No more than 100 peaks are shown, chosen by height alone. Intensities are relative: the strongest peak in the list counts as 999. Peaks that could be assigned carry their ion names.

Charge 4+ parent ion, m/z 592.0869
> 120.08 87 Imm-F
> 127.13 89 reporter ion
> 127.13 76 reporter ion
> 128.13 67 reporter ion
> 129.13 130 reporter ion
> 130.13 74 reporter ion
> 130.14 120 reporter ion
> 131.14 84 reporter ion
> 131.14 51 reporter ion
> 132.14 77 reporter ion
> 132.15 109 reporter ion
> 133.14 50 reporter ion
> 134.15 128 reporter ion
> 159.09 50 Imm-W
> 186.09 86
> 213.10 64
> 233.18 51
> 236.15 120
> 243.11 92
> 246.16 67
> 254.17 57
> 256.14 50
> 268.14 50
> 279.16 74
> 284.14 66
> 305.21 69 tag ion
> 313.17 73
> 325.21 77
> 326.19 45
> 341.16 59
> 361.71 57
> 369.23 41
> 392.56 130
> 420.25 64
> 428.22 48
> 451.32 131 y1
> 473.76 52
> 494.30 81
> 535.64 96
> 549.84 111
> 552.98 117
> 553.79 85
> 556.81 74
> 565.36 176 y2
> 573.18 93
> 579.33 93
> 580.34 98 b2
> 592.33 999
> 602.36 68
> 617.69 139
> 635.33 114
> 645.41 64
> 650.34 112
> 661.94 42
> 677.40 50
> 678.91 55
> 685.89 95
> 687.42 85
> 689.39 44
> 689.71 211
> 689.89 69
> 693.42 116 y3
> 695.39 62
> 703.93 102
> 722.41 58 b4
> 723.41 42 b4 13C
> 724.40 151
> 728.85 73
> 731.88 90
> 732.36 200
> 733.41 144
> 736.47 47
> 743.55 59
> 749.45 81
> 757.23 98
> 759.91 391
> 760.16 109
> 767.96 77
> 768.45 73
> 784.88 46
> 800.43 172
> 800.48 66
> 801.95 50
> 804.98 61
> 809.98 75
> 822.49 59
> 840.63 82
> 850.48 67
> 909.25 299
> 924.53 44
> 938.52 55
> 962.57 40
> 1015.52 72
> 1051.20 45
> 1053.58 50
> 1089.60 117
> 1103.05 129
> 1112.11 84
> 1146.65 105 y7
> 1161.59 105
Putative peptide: (tmtpro)-QFAAQANAIGPWIQNK(tmtpro) (90%)
PTMs: a TMTpro tag on the N-terminus and a TMTpro tag on K16
Calculated monoisotopic mass: 2364.3199 Da
Taxon: Homo sapiens
Order not shown by the fragments: Q1-F2, Q5-I9, G10-I13

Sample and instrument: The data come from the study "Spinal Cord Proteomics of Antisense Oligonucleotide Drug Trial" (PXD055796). The analysed material came from Homo sapiens. Recorded for this sample: run type: fraction series; material: spinal cord tissue; extract: high-pH reversed-phase peptide fraction; fraction: 25. The proteins were cleaved with trypsin. MS/MS on Orbitrap Astral, fragmentation by HCD.